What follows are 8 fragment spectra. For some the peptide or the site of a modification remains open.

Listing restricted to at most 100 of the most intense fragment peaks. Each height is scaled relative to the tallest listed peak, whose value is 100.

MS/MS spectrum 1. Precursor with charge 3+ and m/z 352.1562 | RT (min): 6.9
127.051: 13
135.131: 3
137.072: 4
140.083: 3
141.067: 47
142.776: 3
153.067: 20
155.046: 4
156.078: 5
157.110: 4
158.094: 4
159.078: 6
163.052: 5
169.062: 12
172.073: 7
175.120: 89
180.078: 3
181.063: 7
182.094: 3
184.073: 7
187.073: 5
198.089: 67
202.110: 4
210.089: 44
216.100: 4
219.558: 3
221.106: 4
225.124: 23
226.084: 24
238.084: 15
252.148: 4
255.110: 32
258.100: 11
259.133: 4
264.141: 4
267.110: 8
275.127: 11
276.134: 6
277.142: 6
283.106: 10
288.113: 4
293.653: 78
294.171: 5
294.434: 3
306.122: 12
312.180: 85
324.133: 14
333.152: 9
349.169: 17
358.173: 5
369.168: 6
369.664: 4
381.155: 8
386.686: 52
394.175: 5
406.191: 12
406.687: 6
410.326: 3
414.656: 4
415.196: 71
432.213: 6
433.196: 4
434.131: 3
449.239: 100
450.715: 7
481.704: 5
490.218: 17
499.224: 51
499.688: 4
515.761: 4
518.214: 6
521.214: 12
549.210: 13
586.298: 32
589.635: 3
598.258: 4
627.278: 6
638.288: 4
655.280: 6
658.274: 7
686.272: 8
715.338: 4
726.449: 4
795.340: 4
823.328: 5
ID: GN(-nh3)AGGEHHHR (confidence 75%)
Peak annotations: y3 449.239 | y1 175.120 | y2 312.180 | y4++ 293.653 | y7++ 415.196 | a3 198.089 | y6++ 386.686 | y9++ 499.224 | internal N(-nh3)A-CO 141.067 | a4 255.110 | y4 586.298 | b3 226.084 | y3++ 225.124 | y9-H2O++ 490.218 | y5-H2O++ 349.169 | internal GEH 324.133 | a2 127.051 | internal N(-nh3)A 169.062 | y7-H2O++ 406.191 | internal GEH-H2O 306.122 | internal HH 275.127 | b4 283.106 | y9+++ 333.152 | internal EH 267.110 | internal GGEH 381.155 | y8++ 450.715 | y3-NH3 432.213 | y7-NH3++ 406.687 | internal GE-CO 159.078 | internal GE 187.073 | y5++ 358.173 | y2-H2O 294.171 | y5 715.338 | y1-H2O 157.110 | y1-NH3 158.094 | b2 155.046

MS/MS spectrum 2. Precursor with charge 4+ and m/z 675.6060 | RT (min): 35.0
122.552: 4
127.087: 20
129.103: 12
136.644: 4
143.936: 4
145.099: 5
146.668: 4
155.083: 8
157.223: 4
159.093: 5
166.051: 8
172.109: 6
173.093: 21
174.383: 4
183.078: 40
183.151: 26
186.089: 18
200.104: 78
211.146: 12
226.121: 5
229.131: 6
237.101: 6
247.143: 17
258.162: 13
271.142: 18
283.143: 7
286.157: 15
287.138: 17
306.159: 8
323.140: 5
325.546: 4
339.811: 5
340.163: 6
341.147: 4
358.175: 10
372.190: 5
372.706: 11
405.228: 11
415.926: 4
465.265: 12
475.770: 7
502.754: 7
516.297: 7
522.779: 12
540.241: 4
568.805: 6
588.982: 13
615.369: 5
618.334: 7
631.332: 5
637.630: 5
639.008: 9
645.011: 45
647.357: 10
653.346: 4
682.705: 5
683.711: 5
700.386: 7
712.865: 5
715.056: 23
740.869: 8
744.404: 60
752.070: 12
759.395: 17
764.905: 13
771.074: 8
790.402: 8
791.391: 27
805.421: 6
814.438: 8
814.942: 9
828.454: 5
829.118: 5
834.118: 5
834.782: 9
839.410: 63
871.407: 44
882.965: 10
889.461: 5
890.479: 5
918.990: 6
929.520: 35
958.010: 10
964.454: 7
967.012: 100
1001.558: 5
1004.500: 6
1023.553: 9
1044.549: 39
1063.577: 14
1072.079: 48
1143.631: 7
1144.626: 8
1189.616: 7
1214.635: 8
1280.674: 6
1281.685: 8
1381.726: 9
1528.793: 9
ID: AQATGQPLPAHVFTHVN(deam)GKPTNISGR (confidence 99%)
Peak annotations: y18++ 967.012 | b2 200.104 | y7 744.404 | y20++ 1072.079 | y18+++ 645.011 | b2-NH3 183.078 | y10 1044.549 | y9 929.520 | internal PL-CO 183.151 | y20+++ 715.056 | internal AT 173.093 | b3 271.142 | internal GQ 186.089 | internal TGQ 287.138 | y20-NH3++ 1063.577 | y16+++ 588.982 | y14++ 764.905 | y9++ 465.265 | y10++ 522.779 | internal PL 211.146 | internal PAHV 405.228 | y7++ 372.706 | internal QATG 358.175 | y16++ 882.965 | y6 647.357 | y18-H2O++ 958.010 | y14 1528.793 | y15++ iso1 814.942 | y19++ 1023.553 | y13 1381.726 | internal AT-H2O 155.083 | y15++ 814.438 | internal PAH 306.159 | y12 iso1 1281.685 | internal GQP 283.143 | internal PLPAH 516.297 | a2 172.109 | y12 1280.674 | y24+++ 834.118 | internal PLPAHV 615.369 | y19+++ 682.705 | b4 372.190 | internal AT-CO 145.099 | internal QP 226.121 | internal PAHVFT 653.346 | b6-NH3 540.241

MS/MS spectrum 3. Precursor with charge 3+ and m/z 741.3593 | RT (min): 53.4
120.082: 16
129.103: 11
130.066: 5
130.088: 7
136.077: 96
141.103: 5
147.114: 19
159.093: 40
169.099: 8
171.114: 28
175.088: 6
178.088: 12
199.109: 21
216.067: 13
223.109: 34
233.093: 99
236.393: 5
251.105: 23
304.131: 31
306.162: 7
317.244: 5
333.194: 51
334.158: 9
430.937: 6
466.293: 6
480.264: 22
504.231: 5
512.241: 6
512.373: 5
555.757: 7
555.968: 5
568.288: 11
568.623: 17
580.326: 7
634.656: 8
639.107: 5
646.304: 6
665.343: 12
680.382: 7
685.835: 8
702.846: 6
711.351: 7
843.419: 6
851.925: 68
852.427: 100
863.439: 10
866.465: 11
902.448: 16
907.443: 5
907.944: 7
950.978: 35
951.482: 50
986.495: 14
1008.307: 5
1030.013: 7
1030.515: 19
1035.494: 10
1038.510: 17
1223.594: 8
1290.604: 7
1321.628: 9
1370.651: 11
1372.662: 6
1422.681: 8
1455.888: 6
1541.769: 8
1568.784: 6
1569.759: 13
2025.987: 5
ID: YSAPTPQRPAN(deam)GDWSIFWK (confidence 98%)
Peak annotations: y14++ iso1 852.427 | b2-H2O 233.093 | imm Y 136.077 | y14++ 851.925 | y2 333.194 | y16++ iso1 951.482 | imm W 159.093 | y16++ 950.978 | a2 223.109 | b3-H2O 304.131 | internal PT-CO 171.114 | b2 251.105 | y3 480.264 | internal PT 199.109 | y1 147.114 | y8 1038.510 | imm F 120.082 | y15++ 902.448 | y17++ 986.495 | internal PQRPAN(deam) 665.343 | y6 866.465 | y1-H2O 129.103 | y11 1321.628 | internal FW 334.158 | b12-H2O 1223.594 | internal AP 169.099 | y5 680.382 | internal FW-CO 306.162 | y18++ 1030.013 | y1-NH3 130.088 | internal PTPQR 580.326 | y14-NH3++ 843.419 | internal AP-CO 141.103

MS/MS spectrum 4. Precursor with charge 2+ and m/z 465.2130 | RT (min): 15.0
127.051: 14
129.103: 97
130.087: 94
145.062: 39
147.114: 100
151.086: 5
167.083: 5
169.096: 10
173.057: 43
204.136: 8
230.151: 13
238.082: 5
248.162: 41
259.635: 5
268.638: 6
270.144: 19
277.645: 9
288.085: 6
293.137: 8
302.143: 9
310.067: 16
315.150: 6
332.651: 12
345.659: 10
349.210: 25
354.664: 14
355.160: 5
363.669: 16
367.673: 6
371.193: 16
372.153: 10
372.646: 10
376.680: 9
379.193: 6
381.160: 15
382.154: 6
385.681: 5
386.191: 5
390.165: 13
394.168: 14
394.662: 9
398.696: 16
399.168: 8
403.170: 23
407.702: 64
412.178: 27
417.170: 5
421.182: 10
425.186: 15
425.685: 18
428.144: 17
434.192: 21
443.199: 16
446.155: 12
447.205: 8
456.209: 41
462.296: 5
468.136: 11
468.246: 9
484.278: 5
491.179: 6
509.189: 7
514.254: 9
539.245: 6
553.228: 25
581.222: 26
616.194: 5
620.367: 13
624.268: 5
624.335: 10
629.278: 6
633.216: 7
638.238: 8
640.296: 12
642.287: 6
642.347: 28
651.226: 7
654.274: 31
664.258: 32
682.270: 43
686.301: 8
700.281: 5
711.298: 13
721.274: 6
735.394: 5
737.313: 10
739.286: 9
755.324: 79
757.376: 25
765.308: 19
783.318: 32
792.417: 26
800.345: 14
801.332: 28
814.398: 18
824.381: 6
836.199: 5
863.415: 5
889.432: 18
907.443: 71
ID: DGDGTITTK, carrying a sodium ion in place of a proton (+21.982 Da) at an undetermined site (confidence 90%)
Peak annotations: y1 147.114 | y1-H2O 129.103 | y1-NH3 130.087 | a8 755.324 | y8++ 407.702 | b2 173.057 | b7 682.270 | y2 248.162 | precursor-H2O++ 456.209 | a2 145.062 | b7-H2O 664.258 | b8 783.318 | a7 654.274 | b6 581.222 | a6 553.228 | y3 349.210 | y7 757.376 | b8-H2O 765.308 | y8 814.398 | y8-H2O++ 398.696 | b3 310.067 | y6 620.367 | y2-H2O 230.151 | b5 468.136 | y7++ 379.193 | y4 462.296

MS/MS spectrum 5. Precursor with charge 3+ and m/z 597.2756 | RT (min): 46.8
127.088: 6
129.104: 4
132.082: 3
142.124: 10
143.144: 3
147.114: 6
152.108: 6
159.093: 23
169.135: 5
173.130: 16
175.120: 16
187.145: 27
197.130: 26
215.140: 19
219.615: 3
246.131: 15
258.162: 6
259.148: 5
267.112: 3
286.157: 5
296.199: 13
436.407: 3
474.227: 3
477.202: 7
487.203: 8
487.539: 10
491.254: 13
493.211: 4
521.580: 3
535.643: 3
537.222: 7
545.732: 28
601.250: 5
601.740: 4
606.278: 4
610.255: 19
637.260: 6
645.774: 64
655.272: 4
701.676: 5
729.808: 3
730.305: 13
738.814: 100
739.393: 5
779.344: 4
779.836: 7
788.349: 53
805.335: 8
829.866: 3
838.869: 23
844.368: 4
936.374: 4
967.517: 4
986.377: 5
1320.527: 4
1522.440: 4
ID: LTVWAEHMSEDC(cam)RR (confidence 99%)
Peak annotations: y11++ 738.814 | y10++ 645.774 | y12++ 788.349 | y8++ 545.732 | a2 187.145 | b2-H2O 197.130 | y13++ 838.869 | imm W 159.093 | b2 215.140 | y9++ 610.255 | y1 175.120 | y3++ 246.131 | b3-H2O 296.199 | y3 491.254 | b12++ 730.305 | y6-NH3 805.335 | y7++ 477.202 | y8-NH3++ 537.222 | y12-NH3++ 779.836 | internal VW-CO 258.162 | y10-NH3++ 637.260 | y9-H2O++ 601.250 | internal VW 286.157 | y7-NH3 936.374 | y4 606.278 | y12-H2O++ 779.344 | y9-NH3++ 601.740 | internal EH 267.112 | y13-H2O++ 829.866 | y11-H2O++ 729.808 | y3-NH3 474.227

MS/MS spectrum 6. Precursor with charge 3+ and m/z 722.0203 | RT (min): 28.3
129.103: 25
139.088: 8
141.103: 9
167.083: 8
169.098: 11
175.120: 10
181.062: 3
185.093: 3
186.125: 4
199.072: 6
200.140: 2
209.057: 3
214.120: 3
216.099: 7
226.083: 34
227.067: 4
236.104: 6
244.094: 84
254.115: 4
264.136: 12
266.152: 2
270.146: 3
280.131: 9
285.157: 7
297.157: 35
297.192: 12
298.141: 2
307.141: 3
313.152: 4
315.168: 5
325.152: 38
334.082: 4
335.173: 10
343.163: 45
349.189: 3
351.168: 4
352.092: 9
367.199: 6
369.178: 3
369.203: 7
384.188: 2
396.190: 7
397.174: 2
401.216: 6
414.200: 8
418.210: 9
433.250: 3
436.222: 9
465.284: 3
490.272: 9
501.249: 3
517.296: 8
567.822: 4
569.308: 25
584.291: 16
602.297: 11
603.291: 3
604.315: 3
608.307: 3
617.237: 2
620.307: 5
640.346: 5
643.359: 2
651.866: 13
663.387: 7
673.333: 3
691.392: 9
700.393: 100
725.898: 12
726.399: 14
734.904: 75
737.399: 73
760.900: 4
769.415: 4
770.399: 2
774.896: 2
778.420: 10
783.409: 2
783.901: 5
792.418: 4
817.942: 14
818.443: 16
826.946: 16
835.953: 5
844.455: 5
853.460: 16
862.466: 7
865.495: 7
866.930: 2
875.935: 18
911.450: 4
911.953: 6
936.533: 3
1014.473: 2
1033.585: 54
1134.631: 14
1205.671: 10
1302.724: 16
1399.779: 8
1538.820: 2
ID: ENVAPSS(ph)PPATPAKPAPAPER (confidence 99%)
Peak annotations: y14++ 700.393 | b2 244.094 | y15-H3PO4++ 734.904 | y7 737.399 | y10 1033.585 | b3 343.163 | b3-H2O 325.152 | b2-H2O 226.083 | y5 569.308 | y17++ 875.935 | y17-H3PO4++ 826.946 | y13 1302.724 | y11 1134.631 | y13++ 651.866 | internal PAK 297.192 | internal AP 169.098 | y16-H3PO4++ 778.420 | y12 1205.671 | y1 175.120 | internal APE-H2O 280.131 | internal AP-CO 141.103 | internal PSS(ph) 352.092 | y14-H2O++ 691.392 | y10++ 517.296 | y14 1399.779 | internal PS-H2O 167.083 | b4 414.200 | y7++ 369.203 | y5++ 285.157 | a2 216.099 | y8 865.495 | b4-H2O 396.190 | y18-H3PO4++ 862.466 | internal PPAT 367.199 | y3 401.216 | y18++ iso1 911.953 | a3 315.168 | y6 640.346 | b2-NH3 227.067 | y18++ 911.450 | y11++ 567.822 | internal PSS(ph)-H2O 334.082 | internal NV-CO 186.125 | y9 936.533 | internal NV 214.120 | internal PAT 270.146 | y8++ 433.250 | internal PS 185.093 | internal PAKPA 465.284 | y3-NH3 384.188 | y17-H2O++ 866.930 | internal AK 200.140 | internal PPA 266.152 | b4-NH3 397.174 | internal APE 298.141 | internal PSS(ph)PPA 617.237

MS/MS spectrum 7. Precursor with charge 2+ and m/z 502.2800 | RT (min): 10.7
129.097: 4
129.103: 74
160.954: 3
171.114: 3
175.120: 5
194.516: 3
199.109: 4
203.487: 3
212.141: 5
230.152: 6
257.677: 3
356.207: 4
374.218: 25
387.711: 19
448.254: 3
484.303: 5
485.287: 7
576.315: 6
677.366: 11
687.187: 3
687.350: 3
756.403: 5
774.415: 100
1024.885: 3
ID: TKPTQSSVR (confidence 99%)
Peak annotations: y7 774.415 | y7++ 387.711 | y6 677.366 | b2 230.152 | y5 576.315 | b2-H2O 212.141 | y7-H2O 756.403 | y1 175.120 | internal PT 199.109 | y4 448.254 | internal PT-CO 171.114

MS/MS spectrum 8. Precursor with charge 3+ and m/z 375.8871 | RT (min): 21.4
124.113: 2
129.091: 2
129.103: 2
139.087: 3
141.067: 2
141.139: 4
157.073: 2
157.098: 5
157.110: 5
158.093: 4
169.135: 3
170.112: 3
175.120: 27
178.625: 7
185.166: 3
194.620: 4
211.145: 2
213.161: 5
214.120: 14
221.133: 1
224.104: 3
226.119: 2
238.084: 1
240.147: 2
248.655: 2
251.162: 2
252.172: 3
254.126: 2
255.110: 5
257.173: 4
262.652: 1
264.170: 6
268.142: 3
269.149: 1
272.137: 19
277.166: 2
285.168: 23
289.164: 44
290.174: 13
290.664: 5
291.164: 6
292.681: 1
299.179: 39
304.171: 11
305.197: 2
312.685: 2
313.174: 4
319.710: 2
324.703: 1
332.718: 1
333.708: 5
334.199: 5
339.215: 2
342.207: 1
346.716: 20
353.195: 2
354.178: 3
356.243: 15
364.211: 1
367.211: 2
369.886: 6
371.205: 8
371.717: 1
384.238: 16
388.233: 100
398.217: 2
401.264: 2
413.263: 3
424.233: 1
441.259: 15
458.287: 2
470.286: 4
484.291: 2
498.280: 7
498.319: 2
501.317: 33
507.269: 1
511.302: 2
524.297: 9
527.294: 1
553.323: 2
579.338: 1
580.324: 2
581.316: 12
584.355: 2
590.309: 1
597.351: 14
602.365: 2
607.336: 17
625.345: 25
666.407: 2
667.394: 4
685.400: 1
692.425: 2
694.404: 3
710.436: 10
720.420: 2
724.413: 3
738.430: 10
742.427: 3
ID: RQVGT(-h2o)TLVNR (confidence 85%)
Peak annotations: y3 388.233 | y2 289.164 | y4 501.317 | y1 175.120 | b6 625.345 | b2 285.168 | y2-NH3 272.137 | b6-H2O 607.336 | b3 384.238 | b4 441.259 | a3 356.243 | internal VN 214.120 | a6 597.351 | b6-H2O++ 304.171 | b7 738.430 | a7 710.436 | b5 524.297 | y3-NH3 371.205 | precursor-H2O+++ 369.886 | y1-H2O 157.110 | internal LV 213.161 | internal VG 157.098 | y6-H2O++ 334.199 | y6-H2O 667.394 | y1-NH3 158.093 | b6++ 313.174 | y3++ 194.620 | a2 257.173 | y7 742.427 | b2-NH3 268.142 | internal LV-CO 185.166 | a4 413.263 | y7-H2O 724.413 | internal GT(-h2o) 141.067 | y4++ 251.162 | b7-H2O 720.420 | y5-H2O 584.355 | y4-NH3 484.291 | b3-NH3 367.211 | internal VG-CO 129.103 | y5 602.365 | b4-NH3 424.233 | b4++ 221.133 | b5-NH3 507.269 | b5++ 262.652 | y7++ 371.717 | y6 685.400 | y5-H2O++ 292.681

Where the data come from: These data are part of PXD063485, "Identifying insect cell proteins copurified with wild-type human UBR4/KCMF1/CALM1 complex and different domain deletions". This sample is of Trichoplusia ni origin. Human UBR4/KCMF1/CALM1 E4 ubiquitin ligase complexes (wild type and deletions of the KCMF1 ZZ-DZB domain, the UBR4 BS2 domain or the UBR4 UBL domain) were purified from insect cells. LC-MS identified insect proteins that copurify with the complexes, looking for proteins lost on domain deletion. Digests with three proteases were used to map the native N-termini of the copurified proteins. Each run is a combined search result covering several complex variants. Recorded for this sample: strain: High Five cells; material: purified recombinant human UBR4/KCMF1/CALM1 complex with copurified insect proteins; extract: HisTrap affinity and size-exclusion purification. The proteins were cleaved with trypsin. Note that the data were acquired on Orbitrap Exploris 480 with HCD fragmentation.